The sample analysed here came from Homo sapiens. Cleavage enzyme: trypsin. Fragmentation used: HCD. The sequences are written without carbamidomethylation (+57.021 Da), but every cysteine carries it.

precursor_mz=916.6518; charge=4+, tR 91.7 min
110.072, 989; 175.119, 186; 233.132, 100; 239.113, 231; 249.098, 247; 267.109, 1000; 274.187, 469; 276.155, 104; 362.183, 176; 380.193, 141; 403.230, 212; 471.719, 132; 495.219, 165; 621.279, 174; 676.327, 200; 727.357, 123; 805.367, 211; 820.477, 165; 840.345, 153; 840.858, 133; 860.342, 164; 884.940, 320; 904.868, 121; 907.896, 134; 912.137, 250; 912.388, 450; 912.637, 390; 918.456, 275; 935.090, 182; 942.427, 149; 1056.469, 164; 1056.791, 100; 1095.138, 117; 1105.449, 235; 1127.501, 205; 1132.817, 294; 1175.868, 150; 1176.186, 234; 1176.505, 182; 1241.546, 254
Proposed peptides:
* HEIDSYDDRFQSADETGQDLVNANHEASDEVR isolated at M+1: 90%
Modifications: none; Monoisotopic mass: 3661.5789 Da; Intensity explained: 78%; Cleavages seen: 16 of 31; Source protein: Spectrin alpha chain, erythrocytic 1 (SPTA1, P02549); Protein positions: 417-448; Taxon: Homo sapiens; Measured neutral mass: 3662.578 Da (M+1 peak)
Explained peaks:
110.072, 989 [imm. H]; 175.119, 186 [y1]; 233.132, 100 [unknown]; 239.113, 231 [a2]; 249.098, 247 [b2-18]; 267.109, 1000 [b2]; 274.187, 469 [y2]; 276.155, 104 [unknown]; 362.183, 176 [b3-18]; 380.193, 141 [b3]; 403.230, 212 [y3]; 471.719, 132 [y8(2+)]; 495.219, 165 [b4]; 621.279, 174 [y11(2+)]; 676.327, 200 [y6]; 727.357, 123 [y13(2+)]; 805.367, 211 [y7]; 820.477, 165 [unknown]; 840.345, 153 [b14(2+)]; 840.858, 133 [unknown]; 860.342, 164 [b7]; 884.940, 320 [unknown]; 904.868, 121 [b15(2+)]; 907.896, 134 [unknown]; 912.137, 250 [precursor-17(4+)]; 912.388, 450 [precursor-17(4+) M+1]; 912.637, 390 [precursor-17(4+) M+2]; 918.456, 275 [unknown]; 935.090, 182 [y25(3+)]; 942.427, 149 [y8]; 1056.469, 164 [y9]; 1056.791, 100 [y28(3+)]; 1095.138, 117 [y29(3+)]; 1105.449, 235 [b19(2+)]; 1127.501, 205 [y10]; 1132.817, 294 [unknown]; 1175.868, 150 [unknown]; 1176.186, 234 [unknown]; 1176.505, 182 [unknown]; 1241.546, 254 [y11]